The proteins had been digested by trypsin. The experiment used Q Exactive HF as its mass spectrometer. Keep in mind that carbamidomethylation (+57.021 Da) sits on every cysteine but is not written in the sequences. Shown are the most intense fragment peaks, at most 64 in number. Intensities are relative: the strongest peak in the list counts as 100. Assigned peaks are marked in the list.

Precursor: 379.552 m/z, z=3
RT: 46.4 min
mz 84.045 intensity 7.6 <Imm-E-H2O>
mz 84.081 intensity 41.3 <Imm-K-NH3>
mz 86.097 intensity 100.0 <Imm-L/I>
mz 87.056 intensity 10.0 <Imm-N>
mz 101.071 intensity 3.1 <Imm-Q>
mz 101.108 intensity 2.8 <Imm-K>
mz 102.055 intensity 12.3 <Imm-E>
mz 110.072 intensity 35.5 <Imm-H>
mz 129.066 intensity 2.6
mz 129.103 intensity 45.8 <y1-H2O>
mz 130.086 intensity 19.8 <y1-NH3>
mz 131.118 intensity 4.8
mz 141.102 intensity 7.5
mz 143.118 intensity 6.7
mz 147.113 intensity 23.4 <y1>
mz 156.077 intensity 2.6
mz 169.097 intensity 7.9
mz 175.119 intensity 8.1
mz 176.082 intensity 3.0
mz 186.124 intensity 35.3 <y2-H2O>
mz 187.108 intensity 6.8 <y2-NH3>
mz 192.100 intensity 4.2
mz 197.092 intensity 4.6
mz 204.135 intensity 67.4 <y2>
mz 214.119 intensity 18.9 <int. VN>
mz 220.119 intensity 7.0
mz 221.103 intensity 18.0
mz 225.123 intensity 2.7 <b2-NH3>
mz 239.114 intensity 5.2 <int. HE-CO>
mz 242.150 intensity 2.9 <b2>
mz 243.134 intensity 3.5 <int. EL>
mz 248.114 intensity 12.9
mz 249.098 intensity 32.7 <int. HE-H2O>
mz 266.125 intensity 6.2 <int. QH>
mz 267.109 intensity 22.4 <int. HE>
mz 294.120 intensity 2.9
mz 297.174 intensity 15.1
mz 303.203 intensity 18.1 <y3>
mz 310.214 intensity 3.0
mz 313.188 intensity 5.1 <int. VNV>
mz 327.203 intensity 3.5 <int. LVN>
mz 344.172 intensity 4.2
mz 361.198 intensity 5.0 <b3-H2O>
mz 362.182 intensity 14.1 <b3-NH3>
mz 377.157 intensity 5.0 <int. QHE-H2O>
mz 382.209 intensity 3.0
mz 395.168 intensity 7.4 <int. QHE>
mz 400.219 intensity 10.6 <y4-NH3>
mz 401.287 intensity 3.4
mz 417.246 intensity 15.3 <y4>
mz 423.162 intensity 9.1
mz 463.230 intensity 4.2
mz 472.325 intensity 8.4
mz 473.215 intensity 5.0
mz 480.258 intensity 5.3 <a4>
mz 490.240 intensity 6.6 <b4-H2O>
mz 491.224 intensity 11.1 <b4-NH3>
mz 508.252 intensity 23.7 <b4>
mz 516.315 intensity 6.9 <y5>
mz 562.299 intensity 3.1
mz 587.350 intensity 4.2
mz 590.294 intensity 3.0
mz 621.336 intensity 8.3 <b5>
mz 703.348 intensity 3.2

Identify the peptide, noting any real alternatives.
  LQHELVNVGK	almost certain